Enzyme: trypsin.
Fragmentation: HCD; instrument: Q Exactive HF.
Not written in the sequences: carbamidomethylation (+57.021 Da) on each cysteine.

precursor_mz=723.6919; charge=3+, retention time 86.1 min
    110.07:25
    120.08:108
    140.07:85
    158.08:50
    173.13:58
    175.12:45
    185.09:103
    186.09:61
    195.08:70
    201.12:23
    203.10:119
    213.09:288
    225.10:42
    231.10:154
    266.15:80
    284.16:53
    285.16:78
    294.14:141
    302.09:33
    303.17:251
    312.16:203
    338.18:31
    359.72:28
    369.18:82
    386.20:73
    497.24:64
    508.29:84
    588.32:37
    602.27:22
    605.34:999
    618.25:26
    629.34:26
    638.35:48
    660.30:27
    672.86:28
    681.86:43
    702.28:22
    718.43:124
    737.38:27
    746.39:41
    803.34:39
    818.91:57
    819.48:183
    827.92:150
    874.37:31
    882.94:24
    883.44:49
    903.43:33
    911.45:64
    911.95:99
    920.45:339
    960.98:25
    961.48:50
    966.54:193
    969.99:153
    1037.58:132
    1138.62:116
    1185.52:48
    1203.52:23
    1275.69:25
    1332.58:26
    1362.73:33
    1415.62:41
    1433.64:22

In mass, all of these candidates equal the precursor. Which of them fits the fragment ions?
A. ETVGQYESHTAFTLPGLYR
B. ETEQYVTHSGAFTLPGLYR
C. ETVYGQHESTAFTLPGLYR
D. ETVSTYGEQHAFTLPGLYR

Candidate A. b and y ions matched in the spectrum: 22 for A, 14 for B, 17 for C and 15 for D.

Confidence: 99%
Assignments: 605.34 is y5, 920.45 is y16^2, 213.09 is b2-H2O, 303.17 is y5^2, 312.16 is b3-H2O, 966.54 is y8, 819.48 is y7, 231.10 is b2, 969.99 is y17^2, 827.92 is y14^2, 1037.58 is y9, 718.43 is y6, 203.10 is a2, 1138.62 is y10, 120.08 is immonium F, 911.95 is y16-NH3^2, 508.29 is y4, 369.18 is b4-H2O, 285.16 is VGQ internal, 386.20 is TVGQ internal, 911.45 is y16-H2O^2, 497.24 is b5-H2O, 186.09 is GQ internal, 173.13 is TV-CO internal, 818.91 is y14-H2O^2, 961.48 is y17-NH3^2, 883.44 is y15-NH3^2, 638.35 is y11^2, 1185.52 is b11-H2O, 175.12 is y1, 681.86 is y12^2, 225.10 is SH internal, 746.39 is y13^2, 588.32 is y5-NH3, 1362.73 is y12, 338.18 is y2, 672.86 is y12-H2O^2, 359.72 is y6^2, 660.30 is b6-H2O, 737.38 is y13-H2O^2, 629.34 is y11-H2O^2, 1332.58 is b12-H2O, 110.07 is immonium H, 960.98 is y17-H2O^2, 1275.69 is y11, 882.94 is y15-H2O^2, 1203.52 is b11, 201.12 is TV internal, 602.27 is b11^2, 1433.64 is b13-H2O